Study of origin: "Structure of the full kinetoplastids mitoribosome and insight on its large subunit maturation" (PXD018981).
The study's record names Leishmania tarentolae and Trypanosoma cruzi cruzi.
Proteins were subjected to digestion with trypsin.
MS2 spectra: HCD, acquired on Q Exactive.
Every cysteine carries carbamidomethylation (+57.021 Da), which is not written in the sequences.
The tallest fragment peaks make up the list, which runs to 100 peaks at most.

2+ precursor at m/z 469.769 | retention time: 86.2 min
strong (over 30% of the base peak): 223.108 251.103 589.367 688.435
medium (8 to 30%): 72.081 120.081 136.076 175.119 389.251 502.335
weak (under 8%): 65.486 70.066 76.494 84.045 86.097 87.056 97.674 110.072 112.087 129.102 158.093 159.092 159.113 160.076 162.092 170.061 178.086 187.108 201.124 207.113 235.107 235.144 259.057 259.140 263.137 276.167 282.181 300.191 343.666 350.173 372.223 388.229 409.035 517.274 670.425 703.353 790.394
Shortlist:
1. SYVSLITR 0.99
Modifications: none
Molecular formula: C42H71N11O13
Calculated mass: 937.5233 Da
Share of listed intensity explained: 80%
Bond coverage: 6 of 7
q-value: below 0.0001
From protein: Dead/DEAH box helicase-like protein (LtaPh_0908600, A0A640KF27)
Position in protein: 652-659
Protein's organism: Leishmania tarentolae
Measured neutral mass: 937.523 Da
Residues whose order the peaks leave open: S1-Y2
Annotated peaks: 72.08 is imm. V, 86.10 is imm. L/I, 112.09 is imm. R-NH3, 136.08 is imm. Y, 158.09 is y1-NH3, 159.11 is internal VS-CO, 175.12 is y1, 187.11 is internal VS, 201.12 is internal SL, 223.11 is a2, 235.14 is internal YV-CO, 251.10 is b2, 259.14 is y2-NH3, 263.14 is internal YV, 276.17 is y2, 282.18 is internal VSL-H2O, 300.19 is internal VSL, 350.17 is b3, 372.22 is y3-NH3, 389.25 is y3, 502.34 is y4, 589.37 is y5, 670.43 is y6-H2O, 688.44 is y6